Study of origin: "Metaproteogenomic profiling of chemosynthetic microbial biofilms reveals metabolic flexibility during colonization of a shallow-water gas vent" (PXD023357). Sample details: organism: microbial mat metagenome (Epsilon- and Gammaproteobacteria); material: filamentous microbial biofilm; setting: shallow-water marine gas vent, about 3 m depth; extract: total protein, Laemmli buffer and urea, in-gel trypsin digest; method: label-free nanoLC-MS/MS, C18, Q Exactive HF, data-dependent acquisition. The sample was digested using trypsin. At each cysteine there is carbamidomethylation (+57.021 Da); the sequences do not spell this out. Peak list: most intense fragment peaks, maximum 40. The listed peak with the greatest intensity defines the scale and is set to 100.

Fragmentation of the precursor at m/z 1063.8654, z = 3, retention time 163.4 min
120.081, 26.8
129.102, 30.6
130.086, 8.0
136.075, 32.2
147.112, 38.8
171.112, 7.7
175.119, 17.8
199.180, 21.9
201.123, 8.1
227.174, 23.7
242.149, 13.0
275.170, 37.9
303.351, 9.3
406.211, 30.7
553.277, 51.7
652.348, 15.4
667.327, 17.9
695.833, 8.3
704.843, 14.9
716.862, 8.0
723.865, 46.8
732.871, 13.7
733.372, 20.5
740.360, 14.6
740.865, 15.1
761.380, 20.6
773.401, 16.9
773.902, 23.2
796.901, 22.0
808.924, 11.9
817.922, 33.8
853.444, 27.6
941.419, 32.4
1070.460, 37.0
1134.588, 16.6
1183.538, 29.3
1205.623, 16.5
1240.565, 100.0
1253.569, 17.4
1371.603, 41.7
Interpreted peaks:
120.081	imm F
129.102	y1-H2O
130.086	y1-NH3
147.112	y1
171.112	int VA
199.180	a2
201.123	y2-NH3
227.174	b2
242.149	int VAA
275.170	y3
406.211	y4
553.277	y5
652.348	y6
723.865	b16-H2O²⁺
732.871	b16²⁺
733.372	b16²⁺ 13C
773.401	b17-H2O²⁺
773.902	b17-H2O²⁺ 13C
808.924	b18-H2O²⁺
817.922	b18²⁺
853.444	b19²⁺
941.419	y8
1070.460	y9
1134.588	b12
1183.538	y10
1205.623	b13
1240.565	y11
1371.603	y12
Leading candidate: IIAETGAGQHGVASATVAALMGLECEVFMGAK (favoured, 75%); else VIAETGAGQHGVATATVAALMGLECEVFMGAK (outside chance, 20%)
Another sequence also explains some of the peaks.